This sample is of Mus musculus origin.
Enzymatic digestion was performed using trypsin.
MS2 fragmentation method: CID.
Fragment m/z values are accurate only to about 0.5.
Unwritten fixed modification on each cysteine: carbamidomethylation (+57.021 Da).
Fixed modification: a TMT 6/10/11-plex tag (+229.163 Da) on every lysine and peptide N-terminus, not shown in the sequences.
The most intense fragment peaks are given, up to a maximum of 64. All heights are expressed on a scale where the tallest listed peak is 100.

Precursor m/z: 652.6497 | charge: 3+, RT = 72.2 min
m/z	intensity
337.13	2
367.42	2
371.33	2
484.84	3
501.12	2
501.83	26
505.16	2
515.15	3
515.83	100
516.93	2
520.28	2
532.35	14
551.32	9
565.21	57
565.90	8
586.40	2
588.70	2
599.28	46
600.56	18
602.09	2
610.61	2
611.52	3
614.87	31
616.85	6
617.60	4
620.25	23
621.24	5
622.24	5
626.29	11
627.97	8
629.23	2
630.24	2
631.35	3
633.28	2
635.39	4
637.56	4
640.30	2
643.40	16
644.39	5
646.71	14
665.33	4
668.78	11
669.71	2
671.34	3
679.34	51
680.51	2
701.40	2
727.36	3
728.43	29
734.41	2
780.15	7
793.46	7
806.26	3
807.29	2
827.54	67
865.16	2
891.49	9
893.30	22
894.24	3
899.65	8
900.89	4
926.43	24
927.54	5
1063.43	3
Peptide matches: {"DCDCLHVVEPMPVR": "confident"}
Mass error: +0.3 ppm
Explained intensity: 74%
Bonds covered: 11 of 13
Measured neutral mass: 1954.927 Da
Order taken from the database: P10-M11, P12-V13
Annotated peaks:
515.83: b6 2+
827.54: y7
565.21: b7 2+
679.34: b9 2+
599.28: y5
614.87: b8 2+
728.43: y6
926.43: y8
620.25: b3
893.30: b5
646.71: p-H2O 3+
532.35: y9 2+
668.78: y11 2+
891.49: b13 2+
780.15: b4
793.46: b11 2+
621.24: b3 M+1
927.54: y8 M+1
1063.43: y9
894.24: b5 M+1
806.26: y13 2+
505.16: b2
371.33: y3
602.09: b3-H2O